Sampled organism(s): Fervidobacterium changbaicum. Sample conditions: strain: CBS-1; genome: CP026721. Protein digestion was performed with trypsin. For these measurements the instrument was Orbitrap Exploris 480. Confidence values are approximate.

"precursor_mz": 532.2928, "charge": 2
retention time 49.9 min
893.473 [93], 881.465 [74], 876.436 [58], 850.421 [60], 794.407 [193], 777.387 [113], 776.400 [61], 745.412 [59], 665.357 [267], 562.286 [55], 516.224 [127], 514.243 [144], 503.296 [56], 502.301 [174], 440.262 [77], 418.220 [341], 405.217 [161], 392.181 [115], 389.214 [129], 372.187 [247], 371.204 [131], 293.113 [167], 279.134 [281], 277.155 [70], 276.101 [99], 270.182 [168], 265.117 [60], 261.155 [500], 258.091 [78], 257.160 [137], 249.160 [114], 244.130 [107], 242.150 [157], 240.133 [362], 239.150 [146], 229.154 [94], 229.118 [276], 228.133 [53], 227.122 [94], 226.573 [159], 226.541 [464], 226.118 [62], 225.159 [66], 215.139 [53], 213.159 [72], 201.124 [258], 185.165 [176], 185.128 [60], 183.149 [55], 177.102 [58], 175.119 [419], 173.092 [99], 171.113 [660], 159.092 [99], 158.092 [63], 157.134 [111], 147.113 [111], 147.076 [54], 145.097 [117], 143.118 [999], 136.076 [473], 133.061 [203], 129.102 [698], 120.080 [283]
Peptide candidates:
* GLVEYIQKN | near certain
PTMs: none
Molecular formula: C48H78N12O15
Precursor mass error: +0.1 ppm
Intensity explained: 42%
Cleavages seen: 7 of 8
Protein: FprA family A-type flavoprotein (CBS1_09745, A0ABX5QU41)
Organism: Fervidobacterium changbaicum
Peaks accounted for:
mz,ion
143.12,a2
171.11,b2
261.16,y2
136.08,immonium Y
665.36,y5
372.19,y3-NH3
133.06,y1
794.41,y6
502.30,y4
270.18,b3
405.22,int YIQ
371.20,y3-H2O
389.21,y3
392.18,int VEY
777.39,y6-NH3
244.13,y2-NH3
893.47,y7
776.40,y6-H2O
876.44,y7-NH3
562.29,b5